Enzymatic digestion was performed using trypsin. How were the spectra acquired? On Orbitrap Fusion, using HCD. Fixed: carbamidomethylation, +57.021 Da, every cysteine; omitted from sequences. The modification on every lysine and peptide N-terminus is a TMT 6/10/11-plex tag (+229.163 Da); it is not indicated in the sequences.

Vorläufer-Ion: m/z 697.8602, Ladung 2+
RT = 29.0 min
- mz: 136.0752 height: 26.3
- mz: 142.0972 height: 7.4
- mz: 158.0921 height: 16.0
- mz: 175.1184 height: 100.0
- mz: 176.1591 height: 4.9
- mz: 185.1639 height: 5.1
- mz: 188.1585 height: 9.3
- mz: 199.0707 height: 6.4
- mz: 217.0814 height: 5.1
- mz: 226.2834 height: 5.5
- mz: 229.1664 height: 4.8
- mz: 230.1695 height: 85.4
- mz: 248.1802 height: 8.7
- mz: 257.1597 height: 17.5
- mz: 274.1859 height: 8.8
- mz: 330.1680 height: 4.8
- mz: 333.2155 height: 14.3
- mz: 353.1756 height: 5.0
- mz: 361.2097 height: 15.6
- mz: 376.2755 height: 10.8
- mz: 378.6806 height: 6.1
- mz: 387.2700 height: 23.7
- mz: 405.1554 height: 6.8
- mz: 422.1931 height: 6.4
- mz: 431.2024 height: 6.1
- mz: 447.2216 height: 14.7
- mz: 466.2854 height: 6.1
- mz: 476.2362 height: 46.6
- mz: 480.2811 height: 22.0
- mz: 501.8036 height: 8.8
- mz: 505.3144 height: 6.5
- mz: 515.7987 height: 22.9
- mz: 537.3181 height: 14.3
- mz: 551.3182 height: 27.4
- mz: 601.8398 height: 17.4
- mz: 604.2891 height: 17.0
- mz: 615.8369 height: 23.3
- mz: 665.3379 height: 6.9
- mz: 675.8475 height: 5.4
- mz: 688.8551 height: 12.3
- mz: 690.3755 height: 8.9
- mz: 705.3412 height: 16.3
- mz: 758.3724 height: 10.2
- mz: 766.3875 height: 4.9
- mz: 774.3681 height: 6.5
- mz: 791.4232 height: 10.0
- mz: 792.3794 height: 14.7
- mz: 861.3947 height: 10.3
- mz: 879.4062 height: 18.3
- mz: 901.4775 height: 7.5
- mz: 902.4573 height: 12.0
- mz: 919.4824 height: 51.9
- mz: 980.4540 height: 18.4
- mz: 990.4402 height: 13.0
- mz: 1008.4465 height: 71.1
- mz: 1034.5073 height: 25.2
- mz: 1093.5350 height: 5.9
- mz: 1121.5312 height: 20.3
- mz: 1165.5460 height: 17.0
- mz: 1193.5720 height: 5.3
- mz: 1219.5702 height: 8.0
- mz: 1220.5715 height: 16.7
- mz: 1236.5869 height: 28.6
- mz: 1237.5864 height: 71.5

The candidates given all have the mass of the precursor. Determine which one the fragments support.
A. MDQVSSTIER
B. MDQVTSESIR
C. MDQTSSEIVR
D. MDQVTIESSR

The answer is C.

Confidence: 0.99
Identified fragments:
175.1184: y1 +R
274.1859: y2 +V
387.2700: y3 +I
690.3755: y6 +SSE
791.4232: y7 +T
919.4824: y8 +Q
1034.5073: y9 +D
361.2097: b1 +M
476.2362: b2 +D
604.2891: b3 +Q
705.3412: b4 +T
792.3794: b5 +S
879.4062: b6 +S
1008.4465: b7 +E
1121.5312: b8 +I
158.0921: y1-NH3
257.1597: y2-NH3
901.4775: y8-H2O
902.4573: y8-NH3
774.3681: b5-H2O
861.3947: b6-H2O
990.4402: b7-H2O
333.2155: a1
980.4540: a7
1093.5350: a8
688.8551: parent-H2O²⁺
199.0707: int SE-H2O
217.0814: int SE
230.1695: tag ion